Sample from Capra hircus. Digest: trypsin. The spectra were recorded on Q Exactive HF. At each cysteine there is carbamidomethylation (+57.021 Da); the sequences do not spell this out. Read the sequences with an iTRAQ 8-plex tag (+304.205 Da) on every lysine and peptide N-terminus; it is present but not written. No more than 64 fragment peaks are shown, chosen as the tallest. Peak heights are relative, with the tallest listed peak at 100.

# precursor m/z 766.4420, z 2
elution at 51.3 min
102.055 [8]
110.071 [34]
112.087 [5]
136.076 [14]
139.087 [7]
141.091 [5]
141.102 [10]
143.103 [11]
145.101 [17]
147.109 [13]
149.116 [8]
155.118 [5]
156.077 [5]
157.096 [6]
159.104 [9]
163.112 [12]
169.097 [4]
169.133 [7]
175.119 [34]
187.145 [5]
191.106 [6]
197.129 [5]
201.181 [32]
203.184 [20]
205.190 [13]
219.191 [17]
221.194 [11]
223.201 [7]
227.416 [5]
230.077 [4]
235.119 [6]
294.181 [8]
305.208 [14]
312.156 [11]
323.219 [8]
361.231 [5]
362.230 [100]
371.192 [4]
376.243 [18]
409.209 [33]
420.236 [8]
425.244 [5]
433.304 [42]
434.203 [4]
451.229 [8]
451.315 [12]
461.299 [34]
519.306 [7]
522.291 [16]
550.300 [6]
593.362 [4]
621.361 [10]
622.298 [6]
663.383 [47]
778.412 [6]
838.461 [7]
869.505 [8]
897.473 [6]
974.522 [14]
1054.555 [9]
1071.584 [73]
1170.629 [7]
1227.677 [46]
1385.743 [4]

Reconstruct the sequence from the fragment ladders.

Precursor neutral mass is 1530.869 Da (m/z 766.4420, charge state 2+).

y fragments, read from the C-terminus, starting with one water and one proton (19.018):
y1 175.119: +156.101 = R
y3 451.229: +276.110 = a gap (could be E + F, in either order)
y4 550.300: +99.071 = V
y5 663.383: +113.083 = L/I
y6 778.412: +115.029 = D
y8 974.522: +196.110 = a gap (could be P + V, in either order)
y9 1071.584: +97.062 = P
From the final y ion to the whole peptide (MH+): 460.29 = a gap (could be R, or G + V, after taking off the terminal +304.21, in either order)

b series, reading in from the N-terminus, initial value a proton (1.007):
b1 362.230: +361.223 = G with the terminal +304.21
b2 461.299: +99.069 = V
b? 869.505: +408.206 = a stretch that the mass alone does not identify

That gives GVP{196.110}DLV{276.110}R; these steps do not settle the rest. Each L may be isoleucine.

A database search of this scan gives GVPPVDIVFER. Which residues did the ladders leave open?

196.110: PV, 196.121 by calculation
276.110: FE, 276.111 by calculation
Whole peptide: calculated 1530.871 Da, measured 1530.869.

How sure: 0.99
Peak assignments:
mz,ion
102.06,imm. E
112.09,imm. R-NH3
169.13,int. VP-CO
175.12,y(1)
197.13,int. VP
294.18,int. VPP
312.16,int. PVD
362.23,b(1)
409.21,int. PPVD
433.30,a(2)
434.20,y(3)-NH3
451.23,y(3)
461.30,b(2)
522.29,int. PPVDI
550.30,y(4)
621.36,int. PPVDIV
663.38,y(5)
778.41,y(6)
869.51,b(6)
974.52,y(8)
1054.56,y(9)-NH3
1071.58,y(9)
1170.63,y(10)